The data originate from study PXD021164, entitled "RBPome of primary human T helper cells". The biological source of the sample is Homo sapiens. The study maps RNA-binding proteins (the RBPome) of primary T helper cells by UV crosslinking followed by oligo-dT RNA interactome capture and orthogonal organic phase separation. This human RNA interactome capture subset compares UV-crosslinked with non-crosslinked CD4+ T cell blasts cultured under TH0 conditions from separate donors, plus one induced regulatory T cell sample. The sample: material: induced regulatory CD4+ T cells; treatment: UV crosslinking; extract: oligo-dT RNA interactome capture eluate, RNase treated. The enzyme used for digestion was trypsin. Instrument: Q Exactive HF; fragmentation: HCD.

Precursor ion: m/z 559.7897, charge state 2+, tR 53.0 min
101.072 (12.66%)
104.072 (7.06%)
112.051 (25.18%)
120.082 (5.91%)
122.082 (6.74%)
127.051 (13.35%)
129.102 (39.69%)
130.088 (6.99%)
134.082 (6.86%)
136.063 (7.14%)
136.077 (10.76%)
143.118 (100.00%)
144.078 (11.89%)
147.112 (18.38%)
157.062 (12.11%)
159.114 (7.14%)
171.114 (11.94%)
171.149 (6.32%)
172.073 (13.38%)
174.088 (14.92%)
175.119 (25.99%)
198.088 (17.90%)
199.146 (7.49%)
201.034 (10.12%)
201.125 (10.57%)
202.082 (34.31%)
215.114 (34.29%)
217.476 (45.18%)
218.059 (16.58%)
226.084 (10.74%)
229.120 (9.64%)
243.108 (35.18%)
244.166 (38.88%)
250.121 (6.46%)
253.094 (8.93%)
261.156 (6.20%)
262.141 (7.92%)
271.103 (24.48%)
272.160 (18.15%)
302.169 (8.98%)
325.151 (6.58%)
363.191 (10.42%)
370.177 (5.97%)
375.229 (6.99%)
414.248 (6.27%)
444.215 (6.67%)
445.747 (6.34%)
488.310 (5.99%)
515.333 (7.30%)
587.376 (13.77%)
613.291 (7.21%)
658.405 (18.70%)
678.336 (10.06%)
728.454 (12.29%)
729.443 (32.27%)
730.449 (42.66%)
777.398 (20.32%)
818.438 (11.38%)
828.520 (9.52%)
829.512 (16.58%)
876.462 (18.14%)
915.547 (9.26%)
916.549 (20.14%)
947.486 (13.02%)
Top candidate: (+57.02)-NAVVSDLSEK, moderate
Ion assignments: y1 147.112; y3 363.191; y6 678.336; y7 777.398; y8 876.462; y9 947.486; b1 172.073; b2 243.108; y1-H2O 129.102; y1-NH3 130.088; b2-NH3 226.084; b3-NH3 325.151; a1 144.078; a2 215.114